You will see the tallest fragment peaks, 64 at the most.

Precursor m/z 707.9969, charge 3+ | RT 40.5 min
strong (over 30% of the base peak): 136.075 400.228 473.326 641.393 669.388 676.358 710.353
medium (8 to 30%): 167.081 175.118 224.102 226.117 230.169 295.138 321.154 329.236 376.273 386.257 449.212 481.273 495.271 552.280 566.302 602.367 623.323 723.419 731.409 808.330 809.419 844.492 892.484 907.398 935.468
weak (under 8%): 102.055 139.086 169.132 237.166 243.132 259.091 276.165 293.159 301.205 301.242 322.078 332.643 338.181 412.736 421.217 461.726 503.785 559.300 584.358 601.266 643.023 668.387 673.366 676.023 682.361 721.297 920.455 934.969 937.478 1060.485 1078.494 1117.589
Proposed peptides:
1) (tmt)-VGPWPGS(ph)PQVSGPS(ph)PGAR (99%)
Modified residues: a TMT 6/10/11-plex tag on the N-terminus, phosphorylation on S7 and phosphorylation on S14
Calculated mass: 2120.9649 Da
Error: +1.9 ppm
Bond coverage: 9 of 17
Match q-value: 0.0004
Organism: Danio rerio
Identified fragments: 175.118 y1 | 226.117 internal PGA | 230.169 whole tag | 301.242 a1 | 322.078 internal PGS(ph) | 329.236 b1 | 332.643 y6²⁺ | 386.257 b2 | 400.228 y4 | 566.302 y6-H3PO4 | 601.266 y12-H3PO4²⁺ | 623.323 y7-H3PO4 | 641.393 a4 | 669.388 b4 | 710.353 y8-H3PO4 | 721.297 y7 | 808.330 y8 | 809.419 y9-H3PO4 | 892.484 b7-H3PO4 | 907.398 y9 | 937.478 y10-H3PO4 | 1117.589 b9-H3PO4

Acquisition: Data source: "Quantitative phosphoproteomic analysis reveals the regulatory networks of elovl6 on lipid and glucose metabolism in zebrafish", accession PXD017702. Sample: Danio rerio. Liver lysis in 8 M urea, trypsin digestion, TMT labelling and pooling, high-pH reverse-phase fractionation into 6 fractions, IMAC phosphopeptide enrichment; nanoLC (EASY-nLC 1000) Q Exactive Plus DDA, HCD. Sample details: material: liver; extract: IMAC phosphopeptide enrichment; tmt mix: wild type and elovl6 knockout livers. For digestion, trypsin was used. The instrument was Q Exactive Plus, and the fragmentation method was HCD.